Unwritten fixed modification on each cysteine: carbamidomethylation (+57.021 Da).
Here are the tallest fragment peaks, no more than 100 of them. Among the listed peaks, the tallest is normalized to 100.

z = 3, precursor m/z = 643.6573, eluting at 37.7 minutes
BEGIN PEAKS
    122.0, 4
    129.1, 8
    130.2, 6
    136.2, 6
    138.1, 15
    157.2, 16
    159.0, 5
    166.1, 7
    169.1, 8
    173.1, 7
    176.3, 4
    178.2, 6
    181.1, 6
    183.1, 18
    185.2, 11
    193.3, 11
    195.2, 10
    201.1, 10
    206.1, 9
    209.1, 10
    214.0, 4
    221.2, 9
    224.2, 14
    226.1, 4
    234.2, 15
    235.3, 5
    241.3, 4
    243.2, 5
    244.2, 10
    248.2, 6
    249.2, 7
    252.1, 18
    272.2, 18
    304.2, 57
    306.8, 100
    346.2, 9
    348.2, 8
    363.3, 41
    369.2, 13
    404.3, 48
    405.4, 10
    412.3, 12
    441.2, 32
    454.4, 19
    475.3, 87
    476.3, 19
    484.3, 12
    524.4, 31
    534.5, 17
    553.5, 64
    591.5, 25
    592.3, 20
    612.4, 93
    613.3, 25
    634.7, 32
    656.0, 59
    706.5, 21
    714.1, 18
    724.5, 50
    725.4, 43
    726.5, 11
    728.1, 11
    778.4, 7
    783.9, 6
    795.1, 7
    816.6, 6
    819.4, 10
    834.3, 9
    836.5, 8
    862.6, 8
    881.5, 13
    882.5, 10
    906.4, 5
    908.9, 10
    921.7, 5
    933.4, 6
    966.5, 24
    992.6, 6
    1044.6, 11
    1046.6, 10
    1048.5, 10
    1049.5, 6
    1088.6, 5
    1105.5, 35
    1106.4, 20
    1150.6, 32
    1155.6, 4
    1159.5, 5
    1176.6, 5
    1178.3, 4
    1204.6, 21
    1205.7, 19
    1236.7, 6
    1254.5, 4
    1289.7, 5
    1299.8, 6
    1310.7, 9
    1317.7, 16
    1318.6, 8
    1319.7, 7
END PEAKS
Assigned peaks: y4 = 404.3 | y5 = 475.3 | y6 = 612.4 | y6^2 = 306.8 | y7^2 = 363.3 | y9 = 881.5 | y9^2 = 441.2 | y11^2 = 534.5 | y14 = 1310.7 | y14^2 = 656.0 | y15^2 = 724.5 | b2 = 157.2 | b3 = 272.2 | b4 = 369.2 | b9 = 862.6 | b10 = 933.4 | b11 = 1048.5 | b12 = 1105.5 | b12^2 = 553.5 | b13 = 1204.6 | b14 = 1317.7 | b15^2 = 728.1 | y19-18^2 = 906.4 | b14-18 = 1299.8 | a2 = 129.1 | a3 = 244.2 | y4 M+1 = 405.4 | y5 M+1 = 476.3 | y6 M+1 = 613.3 | b12 M+1 = 1106.4 | b13 M+1 = 1205.7 | b14 M+1 = 1318.6
Proposed peptide: VGDPIHGADADGVLHAGTAR [very high, 99%]
Modified residues: none
Calculated monoisotopic mass: 1927.9500 Da
Explained intensity: 54%
Bond coverage: 13 of 19
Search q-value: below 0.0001
From protein: Phosphoribosylamine--glycine ligase (purD, I7GFT2)

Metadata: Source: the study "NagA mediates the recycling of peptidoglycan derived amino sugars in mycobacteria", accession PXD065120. The sample under study is from Mycolicibacterium smegmatis. The sample: material: whole cells; medium: Middlebrook 7H9; time: mid-exponential phase (OD600 0.8); genotype: wild type. Protein digestion was performed with trypsin. Source instrument: Orbitrap Fusion. Fragment masses are of low resolution, good to about 0.5 m/z.